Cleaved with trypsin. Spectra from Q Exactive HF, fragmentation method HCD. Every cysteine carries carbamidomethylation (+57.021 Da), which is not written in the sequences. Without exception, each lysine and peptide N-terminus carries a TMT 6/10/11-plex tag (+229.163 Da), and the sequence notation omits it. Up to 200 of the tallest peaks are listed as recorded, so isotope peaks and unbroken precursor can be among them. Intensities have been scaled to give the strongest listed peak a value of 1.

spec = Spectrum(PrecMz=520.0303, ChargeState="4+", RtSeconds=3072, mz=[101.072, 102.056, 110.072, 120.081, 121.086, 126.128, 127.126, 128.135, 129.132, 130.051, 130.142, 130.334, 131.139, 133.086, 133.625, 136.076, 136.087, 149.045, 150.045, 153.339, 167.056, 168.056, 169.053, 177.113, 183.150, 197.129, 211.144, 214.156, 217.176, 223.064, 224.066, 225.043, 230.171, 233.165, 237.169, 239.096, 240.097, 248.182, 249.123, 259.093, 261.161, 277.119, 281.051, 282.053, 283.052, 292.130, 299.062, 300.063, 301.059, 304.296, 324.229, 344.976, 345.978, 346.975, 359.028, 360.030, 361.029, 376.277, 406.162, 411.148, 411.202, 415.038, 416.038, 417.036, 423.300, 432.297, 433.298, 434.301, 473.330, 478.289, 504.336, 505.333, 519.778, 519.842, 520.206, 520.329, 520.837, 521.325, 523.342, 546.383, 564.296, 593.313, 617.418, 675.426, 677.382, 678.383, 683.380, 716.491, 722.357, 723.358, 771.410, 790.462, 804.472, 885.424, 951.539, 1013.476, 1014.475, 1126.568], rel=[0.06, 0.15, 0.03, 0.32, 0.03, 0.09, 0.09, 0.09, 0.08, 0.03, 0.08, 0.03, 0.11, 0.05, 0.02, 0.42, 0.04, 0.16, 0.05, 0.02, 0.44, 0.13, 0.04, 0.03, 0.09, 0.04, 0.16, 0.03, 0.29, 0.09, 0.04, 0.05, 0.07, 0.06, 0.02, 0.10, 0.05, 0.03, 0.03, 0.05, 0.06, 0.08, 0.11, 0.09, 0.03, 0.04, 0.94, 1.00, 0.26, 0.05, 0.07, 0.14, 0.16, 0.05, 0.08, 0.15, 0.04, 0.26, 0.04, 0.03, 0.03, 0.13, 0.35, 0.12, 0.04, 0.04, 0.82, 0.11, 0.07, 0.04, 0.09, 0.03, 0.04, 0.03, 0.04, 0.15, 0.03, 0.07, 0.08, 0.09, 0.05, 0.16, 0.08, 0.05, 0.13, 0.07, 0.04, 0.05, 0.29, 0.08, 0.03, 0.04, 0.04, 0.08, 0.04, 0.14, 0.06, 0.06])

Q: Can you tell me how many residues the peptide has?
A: The peptide is 13 residues long.

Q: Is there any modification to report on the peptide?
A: Negative.

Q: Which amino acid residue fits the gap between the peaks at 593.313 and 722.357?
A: The spacing of 129.044 matches glutamate (E), whose residue mass is 129.043.

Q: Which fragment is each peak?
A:
  376.277 y1 +K
  433.298 y2 +G
  546.383 y3 +L
  675.426 y4 +E
  804.472 y5 +E
  951.539 y6 +F
  478.289 b2 +FT
  593.313 b3 +D
  722.357 b4 +E
  885.424 b5 +Y
  1013.476 b6 +Q
  1126.568 b7 +L
  406.162 int. FEE
  101.072 imm Q
  102.056 imm E
  120.081 imm F
  136.076 imm Y
  230.171 cleaved tag
  126.128 reporter ion
  127.126 reporter ion
  128.135 reporter ion
  129.132 reporter ion
  130.142 reporter ion
  131.139 reporter ion
  121.086 imm F isotope
  434.301 y2 isotope
  723.358 b4 isotope
  1014.475 b6 isotope

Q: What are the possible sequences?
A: FTDEYQLFEELGK
Confidence in the match: confident

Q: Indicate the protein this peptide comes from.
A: Calcium/calmodulin-dependent protein kinase type II subunit delta (Camk2d, P15791), residues 10 to 22.

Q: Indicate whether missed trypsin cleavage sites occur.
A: None.